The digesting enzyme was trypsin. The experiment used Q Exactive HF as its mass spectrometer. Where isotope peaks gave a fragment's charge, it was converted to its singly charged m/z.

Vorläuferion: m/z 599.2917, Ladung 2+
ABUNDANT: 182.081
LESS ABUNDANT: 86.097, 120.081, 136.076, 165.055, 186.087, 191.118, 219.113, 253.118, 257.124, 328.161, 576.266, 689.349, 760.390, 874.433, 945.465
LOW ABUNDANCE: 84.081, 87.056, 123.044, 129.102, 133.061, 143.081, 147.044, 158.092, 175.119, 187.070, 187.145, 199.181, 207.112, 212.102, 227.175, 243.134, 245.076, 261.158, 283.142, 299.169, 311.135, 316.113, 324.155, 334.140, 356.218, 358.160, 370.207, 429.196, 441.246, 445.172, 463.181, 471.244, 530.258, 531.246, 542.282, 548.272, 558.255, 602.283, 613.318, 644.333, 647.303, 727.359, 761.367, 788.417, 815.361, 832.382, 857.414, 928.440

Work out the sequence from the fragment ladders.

Converting the precursor at m/z 599.2917 (2+) to neutral mass gives 1196.569 Da.

Start at 19.018 (water plus a proton) and follow the y series from the C-terminus:
y1 182.081: +163.063 = Y
y2 253.118: +71.037 = A
y3 324.155: +71.037 = A
The whole peptide (MH+) lies 873.42 above the last y ion, matching a stretch that the mass alone does not identify

b series, reading in from the N-terminus, initial value a proton (1.007):
b2 219.113: +218.106 = a gap that could be A + F
b3 334.140: +115.027 = D
b4 463.181: +129.041 = E
b5 576.266: +113.085 = L/I
b6 689.349: +113.083 = L/I
b7 760.390: +71.041 = A
b8 874.433: +114.043 = N
b9 945.465: +71.032 = A
MH+ minus water minus the last b ion: 234.10 = a gap that could be A + Y, or F + S, or H + P

What the steps support is [218.106 Da]DELLANAAY; they leave the rest open. L is written for L/I.

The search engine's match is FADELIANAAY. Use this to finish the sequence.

FA accounts for the 218.106 gap (calc. 218.106).
The whole peptide comes to 1196.571 Da, against 1196.569 measured.

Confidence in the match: very strong
Peaks accounted for: 86.10 (imm. L/I), 87.06 (imm. N), 120.08 (imm. F), 136.08 (imm. Y), 143.08 (internal AA), 158.09 (internal AN-CO), 182.08 (y_1), 186.09 (internal AN), 187.07 (internal AD), 191.12 (a_2), 199.18 (internal LI-CO), 219.11 (b_2), 227.18 (internal LI), 243.13 (internal EL), 245.08 (internal DE), 253.12 (y_2), 257.12 (internal ANA), 299.17 (internal IAN), 316.11 (internal ADE), 324.16 (y_3), 328.16 (internal ANAA), 334.14 (b_3), 356.22 (internal ELI), 358.16 (internal DEL), 370.21 (internal IANA), 429.20 (internal ADEL), 445.17 (b_4-H2O), 463.18 (b_4), 471.24 (internal DELI), 548.27 (a_5), 558.26 (b_5-H2O), 576.27 (b_5), 689.35 (b_6), 760.39 (b_7), 874.43 (b_8), 928.44 (b_9-NH3), 945.47 (b_9)